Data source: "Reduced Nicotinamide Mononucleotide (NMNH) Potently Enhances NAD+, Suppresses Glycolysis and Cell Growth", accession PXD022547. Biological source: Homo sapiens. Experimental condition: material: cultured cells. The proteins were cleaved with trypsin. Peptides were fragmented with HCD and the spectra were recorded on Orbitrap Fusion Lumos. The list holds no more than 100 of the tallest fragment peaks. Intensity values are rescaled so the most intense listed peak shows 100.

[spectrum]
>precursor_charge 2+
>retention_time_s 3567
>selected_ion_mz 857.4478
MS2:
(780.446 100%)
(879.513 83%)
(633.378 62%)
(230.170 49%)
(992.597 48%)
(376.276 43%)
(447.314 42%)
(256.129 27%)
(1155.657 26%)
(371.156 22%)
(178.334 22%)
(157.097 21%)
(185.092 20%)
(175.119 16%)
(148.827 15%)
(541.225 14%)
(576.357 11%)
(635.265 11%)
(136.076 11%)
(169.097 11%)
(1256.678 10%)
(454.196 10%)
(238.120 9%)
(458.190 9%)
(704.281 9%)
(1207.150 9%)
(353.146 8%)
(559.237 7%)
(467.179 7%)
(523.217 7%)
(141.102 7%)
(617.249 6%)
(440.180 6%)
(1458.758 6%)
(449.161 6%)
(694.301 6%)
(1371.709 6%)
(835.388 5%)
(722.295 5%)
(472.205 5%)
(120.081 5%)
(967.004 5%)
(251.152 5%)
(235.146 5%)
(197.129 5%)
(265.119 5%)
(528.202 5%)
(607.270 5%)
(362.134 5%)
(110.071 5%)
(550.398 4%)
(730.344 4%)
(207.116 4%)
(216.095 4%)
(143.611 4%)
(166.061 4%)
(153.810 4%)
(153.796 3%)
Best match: SPASDTYIVFGEAK[TMT6plex]
Reliability: 90%
Other possibilities: SPADSTYIVFGEAK[TMT6plex], probability 5%
These differ by one swap of neighbours.
Mods: a TMT 6/10/11-plex tag on K14 | Monoisotopic mass: 1712.8824 Da | Precursor mass error: -0.8 ppm | Neutral mass: 1712.881 Da
Fragment matches (best match):
m/z 780.446: y5
m/z 879.513: y6
m/z 633.378: y4
m/z 230.170: cleaved tag
m/z 992.597: y7
m/z 376.276: y1
m/z 447.314: y2
m/z 256.129: b3
m/z 1155.657: y8
m/z 371.156: int. PASD
m/z 157.097: a2
m/z 185.092: b2
m/z 541.225: b6-H2O
m/z 576.357: y3
m/z 635.265: int. PASDTY
m/z 136.076: imm Y
m/z 169.097: int. PA
m/z 238.120: b3-H2O
m/z 458.190: b5
m/z 704.281: b7-H2O
m/z 559.237: b6
m/z 467.179: int. SDTY
m/z 141.102: int. PA-CO
m/z 440.180: b5-H2O
m/z 1458.758: y11
m/z 694.301: a7
m/z 835.388: b8
m/z 722.295: b7
m/z 472.205: int. PASDT
m/z 120.081: imm F
m/z 265.119: int. TY